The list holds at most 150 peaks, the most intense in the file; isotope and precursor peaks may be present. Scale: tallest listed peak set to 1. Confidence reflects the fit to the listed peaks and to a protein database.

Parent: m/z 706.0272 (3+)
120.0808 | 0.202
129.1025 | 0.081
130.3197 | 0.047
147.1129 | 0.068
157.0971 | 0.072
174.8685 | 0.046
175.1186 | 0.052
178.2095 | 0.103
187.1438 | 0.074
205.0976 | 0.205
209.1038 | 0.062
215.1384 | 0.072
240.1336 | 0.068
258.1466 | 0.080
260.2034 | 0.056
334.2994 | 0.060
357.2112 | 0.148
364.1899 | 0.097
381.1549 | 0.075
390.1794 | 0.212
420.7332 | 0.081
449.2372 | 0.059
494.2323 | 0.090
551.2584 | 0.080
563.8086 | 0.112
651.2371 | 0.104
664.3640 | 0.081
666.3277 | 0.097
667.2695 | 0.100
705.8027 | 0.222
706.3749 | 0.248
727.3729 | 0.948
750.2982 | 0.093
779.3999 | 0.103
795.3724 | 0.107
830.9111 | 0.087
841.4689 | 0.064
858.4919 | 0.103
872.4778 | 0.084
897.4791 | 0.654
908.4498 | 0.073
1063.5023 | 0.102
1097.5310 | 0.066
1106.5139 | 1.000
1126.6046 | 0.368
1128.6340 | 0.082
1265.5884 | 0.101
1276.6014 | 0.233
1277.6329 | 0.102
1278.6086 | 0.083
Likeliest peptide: (carb)-TLVVHADPDDLGIGGHELSK
Chance of being right: 0.35
Other possibilities: none of these - 0.65
Matched peaks:
1106.5139 → b10
727.3729 → y7
897.4791 → y9
1276.6014 → b12
357.2112 → b3
779.3999 → b7
364.1899 → y7++
830.9111 → y16++
129.1025 → y1-H2O
420.7332 → y8++
258.1466 → b2
381.1549 → internal-GGHE
240.1336 → b2-H2O
147.1129 → y1
209.1038 → internal-HA
449.2372 → y9++

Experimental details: The study covers Spodoptera frugiperda and Trichoplusia ni. Sample conditions: strain: High Five; material: cells; extract: tryptic peptides, high pH reversed-phase prefractionated; method: MaxQuant Andromeda peak list, HCD FTMS. Protease: trypsin. These are deconvoluted peaks, so an ion of higher charge, the precursor included, can appear at its 1+ m/z.